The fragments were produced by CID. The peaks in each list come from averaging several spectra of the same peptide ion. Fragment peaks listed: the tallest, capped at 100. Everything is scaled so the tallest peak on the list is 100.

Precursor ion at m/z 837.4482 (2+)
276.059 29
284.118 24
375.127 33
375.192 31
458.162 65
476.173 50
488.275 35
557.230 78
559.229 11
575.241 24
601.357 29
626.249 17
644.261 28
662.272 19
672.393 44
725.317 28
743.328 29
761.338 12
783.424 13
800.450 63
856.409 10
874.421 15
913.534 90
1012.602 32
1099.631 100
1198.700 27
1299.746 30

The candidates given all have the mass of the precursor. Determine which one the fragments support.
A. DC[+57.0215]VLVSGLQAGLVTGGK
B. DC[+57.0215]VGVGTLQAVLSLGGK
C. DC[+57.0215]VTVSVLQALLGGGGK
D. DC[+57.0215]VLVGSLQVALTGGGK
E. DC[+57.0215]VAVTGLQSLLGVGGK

DC[+57.0215]VTVSVLQALLGGGGK, choice C.

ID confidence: 99%
Fragment ions: {"b2": 276.059, "b3": 375.127, "y5": 375.192, "b4-H2O": 458.162, "b4": 476.173, "y6": 488.275, "b5-H2O": 557.230, "b5": 575.241, "y7": 601.357, "b6-H2O": 644.261, "b6": 662.272, "y8": 672.393, "b7-H2O": 743.328, "b7": 761.338, "y9-NH3": 783.424, "y9": 800.450, "b8-H2O": 856.409, "b8": 874.421, "y10": 913.534, "y11": 1012.602, "y12": 1099.631, "y13": 1198.700, "y14": 1299.746}